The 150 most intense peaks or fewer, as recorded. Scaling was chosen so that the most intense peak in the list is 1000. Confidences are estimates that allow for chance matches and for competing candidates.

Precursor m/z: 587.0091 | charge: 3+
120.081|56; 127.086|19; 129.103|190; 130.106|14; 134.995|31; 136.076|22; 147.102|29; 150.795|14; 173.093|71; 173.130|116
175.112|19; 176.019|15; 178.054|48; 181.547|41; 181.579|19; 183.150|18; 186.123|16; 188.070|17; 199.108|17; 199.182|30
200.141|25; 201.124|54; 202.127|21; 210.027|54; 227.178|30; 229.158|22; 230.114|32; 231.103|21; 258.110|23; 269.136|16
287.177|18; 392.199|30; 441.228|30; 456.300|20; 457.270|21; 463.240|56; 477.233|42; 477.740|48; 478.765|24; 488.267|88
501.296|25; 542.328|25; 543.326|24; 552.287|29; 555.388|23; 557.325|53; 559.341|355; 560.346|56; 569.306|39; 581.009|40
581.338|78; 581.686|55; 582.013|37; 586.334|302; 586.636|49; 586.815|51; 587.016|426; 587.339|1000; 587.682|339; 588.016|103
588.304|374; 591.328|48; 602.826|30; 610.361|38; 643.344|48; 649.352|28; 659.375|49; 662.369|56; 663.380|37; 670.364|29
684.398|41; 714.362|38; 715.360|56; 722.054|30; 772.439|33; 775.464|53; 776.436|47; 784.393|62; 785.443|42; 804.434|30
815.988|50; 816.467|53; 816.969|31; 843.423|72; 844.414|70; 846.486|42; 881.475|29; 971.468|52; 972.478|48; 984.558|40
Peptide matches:
- KSILLTEQALAKAGKGM (99%)
Modifications: none | Theoretical neutral mass: 1758.0073 Da | Error: -1.1 ppm | Share of listed intensity explained: 17% | Bond coverage: 10 of 16 | From protein: Extracellular glycoprotein lacritin (LACRT, Q9GZZ8) | Residues: 90-106 | Observed mass: 1758.005 Da
Fragment matches:
392.199 y(4)
463.240 y(5)
591.328 y(6)
662.369 y(7)
775.464 y(8)
846.486 y(9)
552.287 y(11)²⁺
602.826 y(12)²⁺
659.375 y(13)²⁺
772.439 y(15)²⁺
555.388 b(5)
457.270 b(8)²⁺
984.558 b(9)
199.108 b(2)-NH3
581.009 parent-H2O³⁺
581.338 parent-NH3³⁺
587.016 parent³⁺

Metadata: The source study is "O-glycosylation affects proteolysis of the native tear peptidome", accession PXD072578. Sample: Homo sapiens. Recorded for this sample: material: tear fluid; extract: endogenous peptides (10 kDa filtrate). These are peptides measured without any protease digest. Tandem mass spectra were obtained on Orbitrap Eclipse by means of HCD fragmentation.